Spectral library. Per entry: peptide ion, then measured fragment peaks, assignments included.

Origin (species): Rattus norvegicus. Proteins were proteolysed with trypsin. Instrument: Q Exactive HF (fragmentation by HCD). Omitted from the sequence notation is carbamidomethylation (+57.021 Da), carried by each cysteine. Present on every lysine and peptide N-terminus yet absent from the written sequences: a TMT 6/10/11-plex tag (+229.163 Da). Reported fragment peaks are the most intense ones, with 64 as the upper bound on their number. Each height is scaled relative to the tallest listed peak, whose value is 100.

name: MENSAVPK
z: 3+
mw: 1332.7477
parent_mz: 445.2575
mz_array: [101.071, 102.056, 110.072, 120.081, 133.043, 136.076, 149.045, 167.056, 175.119, 217.242, 217.267, 223.064, 225.043, 230.170, 237.168, 248.181, 276.064, 329.240, 330.274, 337.162, 341.018, 342.197, 342.997, 345.196, 349.229, 354.706, 356.195, 359.029, 361.210, 376.276, 386.259, 401.214, 402.258, 429.090, 447.313, 457.298, 472.328, 473.329, 489.362, 490.252, 501.324, 514.317, 520.825, 534.827, 535.322, 570.345, 574.321, 589.849, 590.343, 600.394, 604.296, 611.352, 629.346, 663.332, 673.318, 691.329, 708.408, 716.369, 734.371, 744.359, 760.396, 762.366, 776.382, 861.432]
intensity_array: [3, 3, 22, 5, 5, 3, 8, 21, 8, 2, 3, 3, 6, 46, 27, 7, 3, 4, 2, 12, 12, 3, 4, 3, 2, 3, 2, 100, 4, 51, 5, 6, 9, 5, 5, 6, 3, 83, 12, 6, 9, 6, 3, 3, 3, 3, 9, 4, 5, 4, 10, 6, 11, 5, 15, 26, 5, 3, 11, 3, 3, 30, 17, 2]
annotation: [null, "immonium E", null, null, null, null, null, null, null, null, null, null, null, "tag ion", "y2++", null, null, null, null, null, null, null, null, null, null, null, null, null, "b1", "y1", null, null, null, null, null, null, null, "y2", null, "b2", null, null, null, null, null, null, null, null, null, null, "b3", null, null, "a4", "b4-H2O", "b4", null, null, "a5", "b5-H2O", null, "b5", null, "b6"]
Confidence: 0.99

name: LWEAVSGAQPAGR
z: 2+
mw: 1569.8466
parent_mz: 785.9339
mz_array: [110.072, 120.081, 136.076, 175.119, 230.171, 237.168, 247.129, 248.181, 315.260, 317.204, 331.218, 343.254, 345.197, 367.272, 376.276, 383.205, 400.230, 432.231, 444.307, 473.330, 475.345, 505.318, 506.322, 529.334, 531.294, 563.828, 572.399, 572.812, 581.817, 605.882, 618.335, 622.343, 656.376, 658.378, 662.423, 686.386, 696.373, 699.391, 735.469, 743.377, 744.396, 753.946, 756.445, 758.435, 760.890, 766.426, 776.417, 776.917, 777.420, 802.411, 811.418, 828.479, 845.454, 913.485, 1042.511, 1043.540, 1099.589, 1100.118, 1171.634, 1228.603, 1229.622, 1341.676, 1412.717, 1413.715]
intensity_array: [10, 9, 16, 18, 79, 6, 6, 14, 11, 10, 7, 29, 6, 10, 43, 9, 6, 15, 8, 100, 8, 6, 8, 7, 11, 7, 14, 9, 13, 9, 6, 6, 11, 13, 7, 8, 13, 24, 11, 11, 6, 8, 26, 10, 11, 6, 15, 16, 20, 12, 12, 7, 8, 11, 8, 8, 5, 8, 8, 19, 12, 6, 22, 23]
annotation: [null, null, null, "y1", "tag ion", null, null, null, "a1", null, null, "b1", null, null, null, "y4-NH3", "y4", null, null, null, null, null, null, "b2", null, null, null, null, null, null, null, null, null, "b3", null, null, null, null, null, "y8", null, null, null, null, null, null, null, "prec-H2O++", "prec-NH3++", null, null, "b5", null, "y10", "y11", null, null, null, "b9", "y12", null, null, null, null]
Confidence: 0.99